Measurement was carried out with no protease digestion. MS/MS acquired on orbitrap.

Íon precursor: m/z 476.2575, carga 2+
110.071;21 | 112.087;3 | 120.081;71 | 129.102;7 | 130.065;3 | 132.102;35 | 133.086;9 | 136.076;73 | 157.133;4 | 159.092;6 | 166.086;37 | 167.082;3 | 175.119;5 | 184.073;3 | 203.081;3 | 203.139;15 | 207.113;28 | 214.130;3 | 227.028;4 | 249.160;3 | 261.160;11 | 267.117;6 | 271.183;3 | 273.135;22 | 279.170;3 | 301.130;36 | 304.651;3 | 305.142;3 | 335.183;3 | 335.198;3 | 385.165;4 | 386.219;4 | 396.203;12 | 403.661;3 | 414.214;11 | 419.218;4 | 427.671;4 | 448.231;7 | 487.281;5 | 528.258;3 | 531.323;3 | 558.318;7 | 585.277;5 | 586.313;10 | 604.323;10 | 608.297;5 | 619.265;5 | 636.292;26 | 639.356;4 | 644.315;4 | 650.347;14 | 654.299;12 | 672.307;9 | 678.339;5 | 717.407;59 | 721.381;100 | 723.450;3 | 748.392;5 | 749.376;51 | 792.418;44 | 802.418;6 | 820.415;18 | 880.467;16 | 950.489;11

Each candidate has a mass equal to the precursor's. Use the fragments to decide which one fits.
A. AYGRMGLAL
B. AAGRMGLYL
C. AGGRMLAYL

Answer: A
Matched b and y ions by option: 8 for A, 3 for B and 4 for C.

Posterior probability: 99%
Peak assignments:
* 132.102 = y1+
* 203.139 = y2+
* 717.407 = y7+
* 880.467 = y8+
* 448.231 = b4+
* 636.292 = b6+
* 749.376 = b7+
* 820.415 = b8+
* 619.265 = b6-NH3+
* 207.113 = a2+
* 608.297 = a6+
* 721.381 = a7+
* 792.418 = a8+
* 112.087 = imm. R-NH3
* 136.076 = imm. Y
Further peaks fit a co-eluting peptide: HYINGSLF, 2+, precursor 475.74. Ions: y1+ 166.086, y2+ 279.170, b2+ 301.130, b3+ 414.214, b4+ 528.258, b5+ 585.277, y6+ 650.347, b6+ 672.307